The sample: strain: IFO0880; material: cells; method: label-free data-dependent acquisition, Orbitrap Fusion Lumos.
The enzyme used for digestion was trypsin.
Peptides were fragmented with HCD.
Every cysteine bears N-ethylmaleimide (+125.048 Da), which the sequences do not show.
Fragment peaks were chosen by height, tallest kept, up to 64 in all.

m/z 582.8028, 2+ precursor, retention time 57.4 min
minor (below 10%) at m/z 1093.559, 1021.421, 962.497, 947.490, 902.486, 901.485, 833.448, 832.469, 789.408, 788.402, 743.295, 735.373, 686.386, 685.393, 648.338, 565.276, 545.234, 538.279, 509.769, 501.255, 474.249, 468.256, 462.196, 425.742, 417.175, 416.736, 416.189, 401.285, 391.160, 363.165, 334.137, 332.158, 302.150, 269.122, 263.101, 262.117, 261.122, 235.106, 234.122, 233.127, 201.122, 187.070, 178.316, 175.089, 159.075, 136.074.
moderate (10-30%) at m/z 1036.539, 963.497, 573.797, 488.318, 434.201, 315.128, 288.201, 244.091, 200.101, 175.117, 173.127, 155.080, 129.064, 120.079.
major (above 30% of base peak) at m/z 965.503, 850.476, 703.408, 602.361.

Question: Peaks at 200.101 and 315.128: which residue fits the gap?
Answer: The match is aspartate (D): gap 115.027, residue mass 115.027.

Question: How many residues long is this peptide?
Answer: 11 residues in total.

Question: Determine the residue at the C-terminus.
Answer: Arginine (R).

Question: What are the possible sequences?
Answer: AGADFTNSLLR (very high)

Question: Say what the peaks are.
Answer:
* 703.408 = y6
* 850.476 = y7
* 965.503 = y8
* 602.361 = y5
* 315.128 = b4
* 129.064 = b2
* 200.101 = b3
* 488.318 = y4
* 244.091 = internal GAD
* 175.117 = y1
* 173.127 = internal SL-CO
* 288.201 = y2
* 1036.539 = y9
* 573.797 = parent-H2O++
* 120.079 = immonium F
* 434.201 = a5
* 401.285 = y3
* 1093.559 = y10
* 462.196 = b5
* 235.106 = internal DF-CO
* 474.249 = y8-H2O++
* 425.742 = y7++
* 947.490 = y8-H2O
* 538.279 = y10-H2O++
* 686.386 = y6-NH3
* 363.165 = internal FTN
* 416.736 = y7-H2O++
* 832.469 = y7-H2O
* 187.070 = internal AD
* 509.769 = y9-H2O++
* 545.234 = b6-H2O
* 391.160 = internal GADF
* 159.075 = internal AD-CO
* 263.101 = internal DF
* 201.122 = internal SL
* 685.393 = y6-H2O
* 334.137 = internal ADF
* 833.448 = y7-NH3